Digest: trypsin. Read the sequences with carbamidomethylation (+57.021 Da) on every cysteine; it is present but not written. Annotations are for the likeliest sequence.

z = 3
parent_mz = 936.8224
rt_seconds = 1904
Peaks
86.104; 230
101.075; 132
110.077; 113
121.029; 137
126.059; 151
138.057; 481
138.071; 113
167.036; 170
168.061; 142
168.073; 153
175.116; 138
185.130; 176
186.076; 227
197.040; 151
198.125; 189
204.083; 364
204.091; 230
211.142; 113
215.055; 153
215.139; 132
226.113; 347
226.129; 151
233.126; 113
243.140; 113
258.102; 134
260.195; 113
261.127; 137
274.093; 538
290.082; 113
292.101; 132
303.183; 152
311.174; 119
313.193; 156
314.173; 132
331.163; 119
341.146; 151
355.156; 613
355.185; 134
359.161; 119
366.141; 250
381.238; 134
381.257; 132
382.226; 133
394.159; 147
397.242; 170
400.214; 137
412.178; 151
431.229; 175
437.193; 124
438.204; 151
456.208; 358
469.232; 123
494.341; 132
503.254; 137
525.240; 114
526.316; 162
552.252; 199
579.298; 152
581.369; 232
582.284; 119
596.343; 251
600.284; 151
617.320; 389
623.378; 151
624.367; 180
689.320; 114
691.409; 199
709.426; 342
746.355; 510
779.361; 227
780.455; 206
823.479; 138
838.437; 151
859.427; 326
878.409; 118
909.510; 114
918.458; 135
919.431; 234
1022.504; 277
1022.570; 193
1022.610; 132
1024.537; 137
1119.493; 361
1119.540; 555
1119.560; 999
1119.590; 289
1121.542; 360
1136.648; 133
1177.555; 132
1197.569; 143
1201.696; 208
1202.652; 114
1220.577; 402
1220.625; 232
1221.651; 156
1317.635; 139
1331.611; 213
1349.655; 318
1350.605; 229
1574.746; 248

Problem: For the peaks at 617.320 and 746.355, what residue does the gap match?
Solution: The gap is 129.035, which matches glutamate (E), residue mass 129.043.

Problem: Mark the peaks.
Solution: {"y1 +R": 175.116, "y3 +GA": 303.183, "y4 +Q": 431.229, "y5 +W": 617.320, "y6 +E": 746.355, "y7 +L": 859.427, "y8 +Y": 1022.504, "y9 +P": 1119.560, "y10 +T": 1220.625, "y11 +E": 1349.655, "y13 +PQ": 1574.746, "b2 +LA": 185.130, "b3 +Q": 313.193, "b4 +S": 400.214, "b7 +PLV": 709.426, "b8 +A": 780.455, "b10 +LE": 1022.570, "y5-NH3": 600.284, "y13-NH3²⁺": 779.361, "b7-H2O": 691.409, "internal ALE": 314.173, "internal SPLV": 397.242, "internal PQET": 456.208, "internal PLVALE": 623.378}

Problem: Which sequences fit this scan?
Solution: LAQSPLVALEIVPQETPYLEWQGAR
Estimated probability: 99%

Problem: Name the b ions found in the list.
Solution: b2, b3, b4, b7, b8 and b10.